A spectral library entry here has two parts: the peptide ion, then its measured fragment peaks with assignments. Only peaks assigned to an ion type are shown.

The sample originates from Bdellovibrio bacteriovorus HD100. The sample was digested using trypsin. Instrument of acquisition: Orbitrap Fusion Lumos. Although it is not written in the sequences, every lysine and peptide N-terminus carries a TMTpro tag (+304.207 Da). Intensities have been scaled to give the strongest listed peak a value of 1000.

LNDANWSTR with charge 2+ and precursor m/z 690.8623
<pre>
* 259.1399 62 (y2-NH3)
* 276.1670 51 (y2)
* 305.2144 132 (whole tag)
* 346.1718 77 (y3-NH3)
* 363.1978 54 (y3)
* 390.3036 83 (a1)
* 418.2985 149 (b1)
* 532.2499 43 (y4-NH3)
* 532.3401 32 (b2)
* 549.2761 69 (y4)
* 646.2933 73 (y5-NH3)
* 647.3669 323 (b3)
* 681.8580 139 (precursor-H2O++)
* 682.3494 105 (precursor-NH3++)
* 716.3403 36 (y6-H2O)
* 718.4028 96 (b4)
* 734.3569 1000 (y6)
* 804.4483 41 (a5)
* 832.3572 40 (y7-NH3)
* 832.4462 310 (b5)
* 849.3772 104 (y7)
* 946.3980 81 (y8-NH3)
* 963.4247 156 (y8)
* 1018.5247 42 (b6)
* 1105.5546 28 (b7)
</pre>
Posterior probability: 99%

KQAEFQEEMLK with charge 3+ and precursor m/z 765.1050
<pre>
* 305.2141 245 (whole tag)
* 369.2618 138 (b1++)
* 433.2904 62 (b2++)
* 451.3194 1000 (y1)
* 468.8095 132 (b3++)
* 533.3300 432 (b4++)
* 564.4042 450 (y2)
* 606.8661 209 (b5++)
* 670.8922 288 (b6++)
* 695.4406 296 (y3)
* 735.4155 336 (b7++)
* 759.4363 148 (precursor-NH3+++)
* 799.9364 389 (b8++)
* 800.4368 511 (b8++ isotope)
* 824.4877 247 (y4)
* 865.4573 155 (b9++)
* 865.5690 70 (b2)
* 953.5264 164 (y5)
* 1081.5856 129 (y6)
* 1228.6575 115 (y7)
</pre>
Posterior probability: 99%

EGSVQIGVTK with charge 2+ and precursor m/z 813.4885
<pre>
* 305.2145 182 (whole tag)
* 406.2619 77 (a1)
* 434.2570 375 (b1)
* 451.3196 423 (y1)
* 491.2791 135 (b2)
* 550.3145 70 (a3)
* 552.3676 635 (y2)
* 560.2994 44 (b3-H2O)
* 578.3104 399 (b3)
* 649.3854 164 (a4)
* 651.4354 174 (y3)
* 659.3677 86 (b4-H2O)
* 677.3787 430 (b4)
* 690.4453 23 (y4-H2O)
* 708.4571 1000 (y4)
* 777.4449 126 (a5)
* 804.4869 180 (precursor-H2O++)
* 804.9783 127 (precursor-NH3++)
* 805.4366 951 (b5)
* 821.5414 430 (y5)
* 890.5275 108 (a6)
* 918.5214 622 (b6)
* 931.5858 36 (y6-H2O)
* 932.5738 119 (y6-NH3)
* 949.5996 327 (y6)
* 975.5425 379 (b7)
* 1046.6208 94 (a8)
* 1048.6700 99 (y7)
* 1074.6110 430 (b8)
* 1135.7074 60 (y8)
* 1157.6504 40 (b9-H2O)
* 1175.6626 194 (b9)
* 1192.7196 225 (y9)
</pre>
Posterior probability: 99%

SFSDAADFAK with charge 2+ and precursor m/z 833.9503
<pre>
* 305.2144 595 (whole tag)
* 392.2461 526 (b1)
* 451.3196 1000 (y1)
* 522.3564 570 (y2)
* 539.3105 317 (b2)
* 669.4239 644 (y3)
* 741.3732 666 (b4)
* 883.4440 262 (b6)
* 998.4731 659 (b7)
</pre>
Posterior probability: 99%

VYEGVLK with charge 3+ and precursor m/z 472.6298
<pre>
* 136.0755 76 (Y immonium)
* 282.7050 68 (y2++)
* 293.1125 32 (internal YE)
* 305.2134 95 (whole tag)
* 376.2868 85 (a1)
* 404.2819 472 (b1)
* 451.3189 1000 (y1)
* 539.3503 36 (a2)
* 564.4026 635 (y2)
* 567.3448 332 (b2)
* 696.3871 182 (b3)
* 720.4927 30 (y4)
* 725.4126 24 (a4)
* 735.3971 21 (b4-H2O)
* 753.4082 840 (b4)
* 824.4818 102 (a5)
* 852.4766 160 (b5)
</pre>
Posterior probability: 99%